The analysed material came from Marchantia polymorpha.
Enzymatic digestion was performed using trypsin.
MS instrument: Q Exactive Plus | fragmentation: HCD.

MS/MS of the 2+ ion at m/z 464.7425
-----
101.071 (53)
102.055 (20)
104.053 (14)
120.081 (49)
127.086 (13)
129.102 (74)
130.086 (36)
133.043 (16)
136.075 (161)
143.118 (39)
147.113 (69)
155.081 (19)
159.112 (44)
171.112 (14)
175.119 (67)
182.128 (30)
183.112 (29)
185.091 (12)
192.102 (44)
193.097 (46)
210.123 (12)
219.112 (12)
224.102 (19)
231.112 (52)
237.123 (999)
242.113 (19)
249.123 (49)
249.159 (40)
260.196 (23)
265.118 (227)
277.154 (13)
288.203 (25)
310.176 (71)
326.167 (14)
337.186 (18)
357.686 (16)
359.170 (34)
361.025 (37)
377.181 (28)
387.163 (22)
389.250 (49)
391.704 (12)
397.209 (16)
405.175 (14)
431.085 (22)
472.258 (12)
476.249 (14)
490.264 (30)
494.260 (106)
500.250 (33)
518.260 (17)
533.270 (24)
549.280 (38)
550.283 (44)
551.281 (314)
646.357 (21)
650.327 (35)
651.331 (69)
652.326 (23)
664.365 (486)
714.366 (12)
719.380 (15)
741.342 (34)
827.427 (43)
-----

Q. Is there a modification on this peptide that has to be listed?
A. No, none to report.

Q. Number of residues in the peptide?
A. 8 residues.

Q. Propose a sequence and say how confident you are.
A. TYLGPSYK
Match probability: 0.99
Alternative assignments: none

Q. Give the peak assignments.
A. 127.086 int GP-CO | 129.102 y1-H2O | 130.086 y1-NH3 | 136.075 imm. Y | 143.118 int LG-CO | 147.113 y1 | 155.081 int GP | 171.112 int LG | 185.091 int PS | 224.102 int GPS-H2O | 237.123 a2 | 242.113 int GPS | 249.159 int YL-CO | 265.118 b2 | 277.154 int YL | 310.176 y2 | 397.209 y3 | 405.175 int GPSY | 476.249 y4-H2O | 494.260 y4 | 533.270 y5-H2O | 551.281 y5 | 646.357 y6-H2O | 664.365 y6 | 827.427 y7